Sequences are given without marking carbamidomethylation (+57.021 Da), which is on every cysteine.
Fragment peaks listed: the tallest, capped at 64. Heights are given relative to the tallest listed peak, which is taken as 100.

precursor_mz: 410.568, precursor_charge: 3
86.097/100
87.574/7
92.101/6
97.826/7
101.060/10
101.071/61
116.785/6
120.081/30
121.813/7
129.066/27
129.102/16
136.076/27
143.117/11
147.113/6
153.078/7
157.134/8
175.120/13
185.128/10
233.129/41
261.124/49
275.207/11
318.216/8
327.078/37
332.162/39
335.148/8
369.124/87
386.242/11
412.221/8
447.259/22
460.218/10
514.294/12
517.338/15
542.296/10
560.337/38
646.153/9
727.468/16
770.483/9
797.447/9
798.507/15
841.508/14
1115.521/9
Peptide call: GAPYAPLLEK[Carbamyl]K
Estimated confidence: strong
Other possibilities: none found
Modifications: carbamylation on K10
Chemical formula: C57H92N14O16
Calculated monoisotopic mass: 1228.6816 Da
Intensity explained: 46%
Bonds covered: 7 of 10
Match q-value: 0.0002
Residues the ladder does not order: G1-A2, P3-Y4, P6-L7
Peak identities: {"86.097": "imm. L/I", "101.071": "a2", "129.066": "b2", "129.102": "y1-H2O", "136.076": "imm. Y", "147.113": "y1", "318.216": "y2", "332.162": "int. APY", "447.259": "y3", "460.218": "b5", "542.296": "b10++", "560.337": "y4", "770.483": "y6", "841.508": "y7"}

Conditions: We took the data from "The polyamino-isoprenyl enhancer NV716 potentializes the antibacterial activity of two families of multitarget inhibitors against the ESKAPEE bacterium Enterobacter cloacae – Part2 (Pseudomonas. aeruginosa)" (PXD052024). Biological source: Pseudomonas aeruginosa BWHPSA046. Conditions of this sample: strain: PAO1; material: total cell lysate; extract: streptavidin enrichment of desthiobiotin-clicked proteins. Enzyme used for proteolysis: trypsin. Instrument used: Q Exactive Plus. Peaks come from MaxQuant's processed lists, in which most multiply charged fragments are given as 1+.